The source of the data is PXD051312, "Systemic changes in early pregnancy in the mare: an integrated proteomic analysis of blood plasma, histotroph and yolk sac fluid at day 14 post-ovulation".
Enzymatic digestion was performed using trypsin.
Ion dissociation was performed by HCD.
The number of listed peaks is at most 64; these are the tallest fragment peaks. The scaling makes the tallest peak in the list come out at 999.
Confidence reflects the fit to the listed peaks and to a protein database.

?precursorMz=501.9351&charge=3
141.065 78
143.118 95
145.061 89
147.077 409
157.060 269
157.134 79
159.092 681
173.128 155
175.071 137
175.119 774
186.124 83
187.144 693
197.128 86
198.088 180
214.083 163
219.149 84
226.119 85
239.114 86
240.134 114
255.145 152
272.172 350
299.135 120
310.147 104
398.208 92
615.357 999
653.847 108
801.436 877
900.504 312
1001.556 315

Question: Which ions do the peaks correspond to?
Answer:
175.119 → y1 +R
272.172 → y2 +P
615.357 → y6
801.436 → y7 +W
900.504 → y8 +V
1001.556 → y9 +T
175.071 → b2 +SS
255.145 → y2-NH3
157.060 → b2-H2O
214.083 → b3-H2O
147.077 → a2
145.061 → int. SG
186.124 → int. GK
159.092 → imm. W

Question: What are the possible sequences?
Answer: SSGSALTVWGTGKPR, 0.99

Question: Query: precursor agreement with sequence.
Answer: theoretical_mz=501.9353; error=-0.4 ppm.

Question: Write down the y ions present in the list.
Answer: y1, y2, y6, y7, y8 and y9.